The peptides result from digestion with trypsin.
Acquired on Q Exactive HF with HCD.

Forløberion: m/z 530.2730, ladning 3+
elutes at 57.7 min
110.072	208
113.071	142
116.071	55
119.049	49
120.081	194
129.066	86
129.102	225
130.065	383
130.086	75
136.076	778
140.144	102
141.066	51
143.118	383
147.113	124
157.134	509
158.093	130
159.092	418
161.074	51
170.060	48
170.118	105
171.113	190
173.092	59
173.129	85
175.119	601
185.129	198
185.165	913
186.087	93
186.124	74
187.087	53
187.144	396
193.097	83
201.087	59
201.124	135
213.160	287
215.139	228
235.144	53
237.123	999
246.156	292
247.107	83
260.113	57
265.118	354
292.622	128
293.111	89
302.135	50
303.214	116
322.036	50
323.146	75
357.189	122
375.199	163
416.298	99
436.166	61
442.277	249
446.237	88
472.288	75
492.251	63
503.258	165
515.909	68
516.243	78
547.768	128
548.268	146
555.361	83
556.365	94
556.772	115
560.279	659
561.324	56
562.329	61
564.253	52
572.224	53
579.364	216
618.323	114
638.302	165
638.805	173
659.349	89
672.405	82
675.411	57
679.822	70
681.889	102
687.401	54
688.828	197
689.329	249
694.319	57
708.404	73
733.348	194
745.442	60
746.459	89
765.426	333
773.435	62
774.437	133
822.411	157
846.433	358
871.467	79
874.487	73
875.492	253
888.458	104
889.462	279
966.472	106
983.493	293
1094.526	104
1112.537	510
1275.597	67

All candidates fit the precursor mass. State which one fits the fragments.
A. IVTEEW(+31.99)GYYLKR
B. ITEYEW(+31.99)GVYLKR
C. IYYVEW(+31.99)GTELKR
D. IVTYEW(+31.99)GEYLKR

D. Looking at matched b and y ions, we get 8 for A, 5 for B, 3 for C and 14 for D.

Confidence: good, 90%
Assigned peaks:
* 136.076 = imm Y
* 158.093 = y1-NH3
* 159.092 = imm W
* 175.119 = y1
* 185.165 = a2
* 213.160 = b2
* 303.214 = y2
* 416.298 = y3
* 492.251 = y7^2
* 547.768 = y8-H2O^2
* 548.268 = y8-H2O^2+i
* 556.772 = y8^2
* 562.329 = y4-NH3
* 579.364 = y4
* 638.302 = y9^2
* 638.805 = y9^2+i
* 679.822 = y10-H2O^2
* 688.828 = y10^2
* 689.329 = y10^2+i
* 708.404 = y5
* 765.426 = y6
* 966.472 = y7-NH3
* 983.493 = y7
* 1094.526 = y8-H2O
* 1112.537 = y8
* 1275.597 = y9